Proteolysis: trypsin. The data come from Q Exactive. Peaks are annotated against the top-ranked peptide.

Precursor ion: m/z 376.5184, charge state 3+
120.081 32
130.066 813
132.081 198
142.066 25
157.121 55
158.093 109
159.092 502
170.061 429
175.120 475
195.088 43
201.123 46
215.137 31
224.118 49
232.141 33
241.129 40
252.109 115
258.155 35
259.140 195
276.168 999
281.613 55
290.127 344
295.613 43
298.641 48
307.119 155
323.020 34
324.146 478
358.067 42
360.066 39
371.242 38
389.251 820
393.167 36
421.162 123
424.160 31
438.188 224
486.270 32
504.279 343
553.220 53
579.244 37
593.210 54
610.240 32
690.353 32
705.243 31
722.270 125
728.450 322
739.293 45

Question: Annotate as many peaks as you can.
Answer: y1 175.120, y2 276.168, y3 389.251, y4 504.279, y5 690.353, b2 324.146, b3 438.188, b5 739.293, y1-NH3 158.093, y2-H2O 258.155, y2-NH3 259.140, y3-H2O 371.242, y4-H2O 486.270, b3-NH3 421.162, b5-NH3 722.270, internal IT 215.137, internal HN 252.109, internal HNWD 553.220, immonium W 159.092

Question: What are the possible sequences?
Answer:
- WHNWDITR: very strong, 99%

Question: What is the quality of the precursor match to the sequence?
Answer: The calculated m/z equals 376.5176; accordingly, the error equals +2.3 ppm.

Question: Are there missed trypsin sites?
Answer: The peptide contains none.

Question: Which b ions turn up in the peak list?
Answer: b2, b3 and b5.

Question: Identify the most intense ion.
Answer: The ion y2 gives the peak at m/z 276.168; it corresponds to the last 2 residues (TR), charge 1+.